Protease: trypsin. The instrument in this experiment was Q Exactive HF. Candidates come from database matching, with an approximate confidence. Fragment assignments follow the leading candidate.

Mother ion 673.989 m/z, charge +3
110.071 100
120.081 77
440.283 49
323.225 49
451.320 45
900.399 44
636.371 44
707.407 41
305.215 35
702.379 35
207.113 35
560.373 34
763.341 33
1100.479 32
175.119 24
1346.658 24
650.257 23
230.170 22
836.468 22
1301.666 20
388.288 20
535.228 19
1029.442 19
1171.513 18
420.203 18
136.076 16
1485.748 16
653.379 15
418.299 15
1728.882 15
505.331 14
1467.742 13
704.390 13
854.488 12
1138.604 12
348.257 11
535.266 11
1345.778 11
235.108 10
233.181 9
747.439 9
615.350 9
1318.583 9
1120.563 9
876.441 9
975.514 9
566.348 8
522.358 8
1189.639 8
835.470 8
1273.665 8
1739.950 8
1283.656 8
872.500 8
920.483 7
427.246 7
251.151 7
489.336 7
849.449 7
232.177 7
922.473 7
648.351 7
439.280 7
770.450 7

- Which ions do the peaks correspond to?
  y(1) 175.119
y(3) 420.203
y(4) 535.228
y(5) 650.257
y(6) 763.341
y(7) 900.399
y(8) 1029.442
y(9) 1100.479
y(10) 1171.513
y(11) 1318.583
b(3) 702.379
b(4) 849.449
b(5) 920.483
b(7) 1120.563
int HL 251.151
immonium H 110.071
immonium F 120.081
immonium Y 136.076
tag ion 305.215

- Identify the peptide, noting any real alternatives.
  - [TMTpro]-SFYFAAEHLDDMNR (confident, 99%)